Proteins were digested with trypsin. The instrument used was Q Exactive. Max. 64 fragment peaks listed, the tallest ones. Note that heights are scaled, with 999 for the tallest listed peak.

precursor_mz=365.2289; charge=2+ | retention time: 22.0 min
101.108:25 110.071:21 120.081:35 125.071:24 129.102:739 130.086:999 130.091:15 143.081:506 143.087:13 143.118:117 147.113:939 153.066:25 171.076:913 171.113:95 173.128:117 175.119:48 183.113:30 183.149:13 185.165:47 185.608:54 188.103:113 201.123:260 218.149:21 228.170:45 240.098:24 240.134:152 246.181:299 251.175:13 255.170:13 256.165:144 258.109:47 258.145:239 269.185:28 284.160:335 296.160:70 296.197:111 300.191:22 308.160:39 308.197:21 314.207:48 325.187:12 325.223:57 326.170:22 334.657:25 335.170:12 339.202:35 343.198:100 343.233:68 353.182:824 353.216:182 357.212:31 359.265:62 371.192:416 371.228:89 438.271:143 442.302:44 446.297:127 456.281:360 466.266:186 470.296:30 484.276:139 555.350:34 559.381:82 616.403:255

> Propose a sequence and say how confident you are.
1) AADILVK (0.90)

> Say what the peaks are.
130.086 [y1-NH3] | 147.113 [y1] | 353.182 [b4-H2O] | 129.102 [y1-H2O] | 143.081 [b2] | 371.192 [b4] | 456.281 [a5] | 246.181 [y2] | 466.266 [b5-H2O] | 484.276 [b5] | 343.198 [a4] | 359.265 [y3] | 258.109 [b3] | 228.170 [y2-H2O] | 101.108 [imm(K)] | 240.098 [b3-H2O] | 125.071 [b2-H2O]